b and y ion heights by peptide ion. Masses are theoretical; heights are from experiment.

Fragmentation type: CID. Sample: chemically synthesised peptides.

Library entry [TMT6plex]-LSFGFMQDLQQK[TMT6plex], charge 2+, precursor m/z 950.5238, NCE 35
343.254 = 19 [b1];
376.276 = 14 [y1];
430.286 = 19 [b2];
494.785 = 4 [y6^2+];
504.334 = 26 [y2];
560.305 = 7 [y7^2+];
577.355 = 19 [b3];
632.393 = 21 [y3];
634.376 = 23 [b4];
662.350 = 12 [y9^2+];
735.884 = 35 [y10^2+];
745.477 = 96 [y4];
779.400 = 9 [y11^2+];
781.445 = 39 [b5];
860.504 = 46 [y5];
912.485 = 26 [b6];
988.562 = 26 [y6];
1040.544 = 18 [b7];
1119.603 = 49 [y7];
1155.571 = 100 [b8];
1266.671 = 16 [y8];
1268.655 = 18 [b9];
1323.693 = 35 [y9];
1396.713 = 32 [b10];
1470.761 = 14 [y10];
1524.772 = 12 [b11];
1557.793 = 39 [y11]

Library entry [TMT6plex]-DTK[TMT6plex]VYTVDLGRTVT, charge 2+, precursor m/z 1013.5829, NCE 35
345.197 = 4 [b1];
533.304 = 5 [y5];
646.388 = 65 [y6];
690.892 = 13 [b8^2+];
747.434 = 6 [b9^2+];
761.415 = 6 [y7];
775.945 = 6 [b10^2+];
790.964 = 5 [y12^2+];
803.503 = 5 [b3];
841.488 = 100 [y13^2+];
853.996 = 14 [b11^2+];
860.484 = 11 [y8];
902.571 = 8 [b4];
904.520 = 11 [b12^2+];
954.054 = 21 [b13^2+];
961.531 = 14 [y9];
1065.635 = 10 [b5];
1124.595 = 11 [y10];
1166.682 = 7 [b6];
1223.663 = 4 [y11];
1265.751 = 6 [b7];
1380.777 = 76 [b8];
1493.862 = 2 [b9];
1550.883 = 2 [b10];
1681.969 = 1 [y13]

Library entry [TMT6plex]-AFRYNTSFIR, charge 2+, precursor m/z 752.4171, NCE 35
288.203 = 6 [y2];
301.207 = 17 [b1];
435.271 = 6 [y3];
441.245 = 4 [b5^2+];
448.276 = 6 [b2];
491.769 = 6 [b6^2+];
522.303 = 15 [y4];
528.783 = 2 [y8^2+];
535.285 = 19 [b7^2+];
602.317 = 9 [y9^2+];
604.377 = 32 [b3];
608.819 = 74 [b8^2+];
623.351 = 23 [y5];
665.361 = 94 [b9^2+];
737.394 = 34 [y6];
767.440 = 4 [b4];
881.483 = 15 [b5];
900.457 = 43 [y7];
1056.558 = 4 [y8];
1069.563 = 11 [b7];
1216.631 = 26 [b8];
1329.715 = 100 [b9]

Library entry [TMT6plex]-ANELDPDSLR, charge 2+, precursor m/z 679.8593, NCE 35
301.207 = 1 [b1];
375.235 = 20 [y3];
415.250 = 1 [b2];
544.293 = 4 [b3];
587.315 = 92 [y5];
657.377 = 4 [b4];
772.404 = 100 [b5];
815.426 = 2 [y7];
984.484 = 13 [b7];
1058.511 = 2 [y9];
1184.600 = 1 [b9]

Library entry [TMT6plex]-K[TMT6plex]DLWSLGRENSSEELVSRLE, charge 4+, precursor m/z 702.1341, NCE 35
261.145 = 3 [y2];
294.218 = 7 [b1^2+];
302.177 = 2 [y5^2+];
351.731 = 100 [b2^2+];
358.719 = 2 [y6^2+];
408.273 = 22 [b3^2+];
417.246 = 3 [y3];
472.291 = 10 [b8^3+];
487.761 = 4 [y8^2+];
501.313 = 9 [b4^2+];
504.278 = 18 [y4];
515.305 = 3 [b9^3+];
516.594 = 2 [y13^3+];
531.277 = 2 [y9^2+];
535.601 = 10 [y14^3+];
544.829 = 14 [b5^2+];
553.319 = 8 [b10^3+];
573.295 = 8 [y15^3+];
574.793 = 3 [y10^2+];
582.330 = 9 [b11^3+];
587.428 = 14 [b1];
601.371 = 14 [b6^2+];
602.306 = 15 [y16^3+];
603.346 = 28 [y5];
611.340 = 7 [b12^3+];
629.882 = 34 [b7^2+];
631.815 = 6 [y11^2+];
654.355 = 64 [b13^3+];
664.332 = 6 [y17^3+];
702.027 = 1 [y18^3+];
707.932 = 1 [b8^2+];
716.430 = 24 [y6];
735.063 = 49 [b15^3+];
768.086 = 18 [b16^3+];
772.453 = 6 [b9^2+];
774.387 = 3 [y13^2+];
797.097 = 13 [b17^3+];
802.897 = 8 [y14^2+];
815.539 = 6 [b3];
829.475 = 6 [b10^2+];
845.473 = 22 [y7];
849.131 = 6 [b18^3+];
859.439 = 19 [y15^2+];
872.991 = 7 [b11^2+];
886.825 = 8 [b19^3+];
902.955 = 30 [y16^2+];
916.507 = 5 [b12^2+];
974.515 = 18 [y8];
981.028 = 5 [b13^2+];
995.995 = 31 [y17^2+];
1001.618 = 2 [b4];
1045.550 = 29 [b14^2+];
1052.537 = 74 [y18^2+];
1061.547 = 7 [y9];
1088.651 = 2 [b5];
1102.092 = 9 [b15^2+];
1110.051 = 8 [y19^2+];
1148.579 = 4 [y10];
1151.626 = 1 [b16^2+];
1262.622 = 3 [y11];
1391.665 = 2 [y12]

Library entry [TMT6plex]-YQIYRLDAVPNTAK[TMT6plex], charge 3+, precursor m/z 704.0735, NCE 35
376.276 = 11 [y1];
380.232 = 6 [y5^2+];
393.234 = 4 [b1];
447.313 = 8 [y2];
477.274 = 6 [b5^2+];
521.292 = 5 [b2];
522.798 = 1 [y8^2+];
533.816 = 2 [b6^2+];
548.361 = 13 [y3];
579.340 = 2 [y9^2+];
591.329 = 100 [b7^2+];
626.848 = 41 [b8^2+];
634.376 = 4 [b3];
657.391 = 4 [y10^2+];
662.403 = 20 [y4];
676.382 = 48 [b9^2+];
724.909 = 2 [b10^2+];
738.922 = 3 [y11^2+];
759.456 = 49 [y5];
781.930 = 5 [b11^2+];
795.464 = 5 [y12^2+];
797.440 = 6 [b4];
832.454 = 4 [b12^2+];
858.525 = 6 [y6];
859.494 = 13 [y13^2+];
867.972 = 5 [b13^2+];
929.562 = 26 [y7];
1044.589 = 2 [y8];
1181.652 = 4 [b7];
1252.689 = 5 [b8];
1351.757 = 13 [b9]

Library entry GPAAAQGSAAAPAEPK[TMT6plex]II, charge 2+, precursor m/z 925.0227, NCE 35
368.193 = 2 [b5];
496.251 = 3 [b6];
553.273 = 1 [b7];
640.305 = 2 [b8];
677.401 = 3 [y12^2+];
699.497 = 22 [y4];
711.342 = 7 [b9];
741.430 = 3 [y13^2+];
776.948 = 1 [y14^2+];
782.379 = 13 [b10];
802.933 = 2 [b16^2+];
812.467 = 4 [y15^2+];
828.539 = 5 [y5];
847.986 = 2 [y16^2+];
853.416 = 31 [b11];
859.475 = 14 [b17^2+];
896.512 = 8 [y17^2+];
899.576 = 4 [y6];
996.629 = 100 [y7];
1021.506 = 1 [b13];
1067.666 = 31 [y8];
1138.703 = 22 [y9];
1150.549 = 8 [b14];
1209.740 = 9 [y10];
1296.772 = 4 [y11];
1353.794 = 8 [y12];
1481.853 = 2 [y13]